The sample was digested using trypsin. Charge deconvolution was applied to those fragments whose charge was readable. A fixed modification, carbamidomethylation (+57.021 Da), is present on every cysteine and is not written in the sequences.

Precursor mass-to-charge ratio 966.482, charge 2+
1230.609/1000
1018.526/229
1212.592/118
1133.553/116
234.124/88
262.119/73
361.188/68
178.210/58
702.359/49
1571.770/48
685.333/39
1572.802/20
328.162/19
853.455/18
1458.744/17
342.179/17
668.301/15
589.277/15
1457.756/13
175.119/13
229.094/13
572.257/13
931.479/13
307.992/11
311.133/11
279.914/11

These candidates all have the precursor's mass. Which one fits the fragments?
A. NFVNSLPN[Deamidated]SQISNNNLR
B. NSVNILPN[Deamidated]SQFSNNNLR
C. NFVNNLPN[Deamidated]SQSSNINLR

C, that is, NFVNNLPN[Deamidated]SQSSNINLR. Matched b and y ions stand at 5 for A, 2 for B and 11 for C.

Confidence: secure, 98%
Explained peaks: y11 (1230.609) | y9 (1018.526) | y11-H2O (1212.592) | y10 (1133.553) | a2 (234.124) | b2 (262.119) | b3 (361.188) | b6 (702.359) | y14 (1571.770) | b6-NH3 (685.333) | internal VNN (328.162) | internal NNL (342.179) | b5 (589.277) | y13 (1457.756) | y1 (175.119) | internal NN (229.094) | b5-NH3 (572.257) | y8 (931.479)